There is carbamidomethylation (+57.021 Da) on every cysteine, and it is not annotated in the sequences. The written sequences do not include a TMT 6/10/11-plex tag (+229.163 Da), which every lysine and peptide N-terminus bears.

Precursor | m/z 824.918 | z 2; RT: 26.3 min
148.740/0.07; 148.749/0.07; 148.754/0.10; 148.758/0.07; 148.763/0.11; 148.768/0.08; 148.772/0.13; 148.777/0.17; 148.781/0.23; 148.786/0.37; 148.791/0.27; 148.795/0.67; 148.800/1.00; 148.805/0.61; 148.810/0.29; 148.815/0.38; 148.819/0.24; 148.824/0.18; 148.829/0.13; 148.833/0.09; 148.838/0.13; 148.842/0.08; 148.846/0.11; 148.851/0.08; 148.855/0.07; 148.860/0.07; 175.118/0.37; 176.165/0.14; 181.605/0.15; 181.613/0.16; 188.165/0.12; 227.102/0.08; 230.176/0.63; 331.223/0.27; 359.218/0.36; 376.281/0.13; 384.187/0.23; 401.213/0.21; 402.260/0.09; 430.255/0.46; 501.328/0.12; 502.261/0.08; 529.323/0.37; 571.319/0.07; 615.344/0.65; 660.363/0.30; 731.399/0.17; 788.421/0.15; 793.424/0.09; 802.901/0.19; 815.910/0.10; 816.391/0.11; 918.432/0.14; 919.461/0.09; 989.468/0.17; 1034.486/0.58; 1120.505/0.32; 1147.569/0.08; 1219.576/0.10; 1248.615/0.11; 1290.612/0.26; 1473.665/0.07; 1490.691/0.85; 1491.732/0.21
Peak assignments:
* 615.344 = y5
* 1034.486 = b8
* 430.255 = b2
* 529.323 = b3
* 175.118 = y1
* 359.218 = b1
* 1120.505 = y10
* 660.363 = b4
* 331.223 = a1
* 1290.612 = y12
* 384.187 = y3-NH3
* 401.213 = y3
* 731.399 = b5
* 989.468 = y9
* 788.421 = b6
* 918.432 = y8
* 501.328 = a3
* 816.391 = parent-NH3²⁺
* 1248.615 = b10
* 1219.576 = y11
* 815.910 = parent-H2O²⁺
* 402.260 = a2
* 919.461 = b7
* 1147.569 = b9
* 502.261 = y4
* 227.102 = int PE
Putative peptide: EAVMAGMDITPER - 0.99
Modifications: only the fixed ones; Elemental formula: C66[13C]4H118N17[15N]O23S2; Calculated mass: 1647.8163 Da; Share of listed intensity explained: 41%; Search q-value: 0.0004; Species: Escherichia coli

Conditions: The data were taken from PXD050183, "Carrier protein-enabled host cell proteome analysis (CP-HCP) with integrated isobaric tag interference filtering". Sample species: Escherichia coli. DH5-alpha E. coli grown in LB, lysed, trypsin-digested, TMT-labelled and multiplexed with varying carrier proteome and BSA; analysed on Orbitrap Fusion by data-dependent MS2 or SPS-MS3 with real-time search. Sample details: strain: DH5-alpha; material: cell lysate digest; medium: LB broth. Digestion: trypsin. Acquisition: HCD on Orbitrap Fusion.